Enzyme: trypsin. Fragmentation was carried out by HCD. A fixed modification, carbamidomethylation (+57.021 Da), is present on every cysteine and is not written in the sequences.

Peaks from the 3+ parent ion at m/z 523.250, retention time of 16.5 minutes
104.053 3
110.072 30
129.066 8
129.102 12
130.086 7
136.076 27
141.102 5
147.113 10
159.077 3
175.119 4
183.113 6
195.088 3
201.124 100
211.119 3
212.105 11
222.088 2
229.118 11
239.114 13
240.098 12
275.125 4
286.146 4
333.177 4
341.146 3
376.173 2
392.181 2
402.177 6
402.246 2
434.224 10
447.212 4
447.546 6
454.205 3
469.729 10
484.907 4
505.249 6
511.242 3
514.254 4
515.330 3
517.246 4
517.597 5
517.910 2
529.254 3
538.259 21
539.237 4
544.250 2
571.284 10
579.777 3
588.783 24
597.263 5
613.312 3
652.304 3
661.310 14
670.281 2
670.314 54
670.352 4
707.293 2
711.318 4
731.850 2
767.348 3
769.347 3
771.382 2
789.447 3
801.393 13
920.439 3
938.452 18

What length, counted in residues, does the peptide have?
The peptide has 13 residues.

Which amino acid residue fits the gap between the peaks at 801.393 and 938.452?
Subtraction gives 137.059, which matches the residue mass of histidine (H) (137.059).

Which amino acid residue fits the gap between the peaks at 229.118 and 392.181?
That is a gap of 163.063, so it matches tyrosine (Y) (residue mass 163.063).

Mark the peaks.
147.113: y1, 333.177: y3, 434.224: y4, 571.284: y5, 286.146: y5++, 670.352: y6, 801.393: y7, 938.452: y8, 469.729: y8++, 538.259: y9++, 588.783: y10++, 670.314: y11++, 447.212: y11+++, 484.907: y12+++, 229.118: b2, 392.181: b3, 767.348: b6, 711.318: b12++, 129.102: y1-H2O, 130.086: y1-NH3, 920.439: y8-H2O, 529.254: y9-H2O++, 579.777: y10-H2O++, 661.310: y11-H2O++, 201.124: a2, 517.246: p-H2O+++, 159.077: int(TG), 211.119: int(TH-CO), 239.114: int(TH), 275.125: int(HH), 376.173: int(THH), 402.177: int(YTH), 539.237: int(YTHH), 104.053: immonium M, 110.072: immonium H, 136.076: immonium Y, 447.546: y11+++ isotope

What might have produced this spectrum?
DLYTHHMVHTGEK
Estimated probability: 99%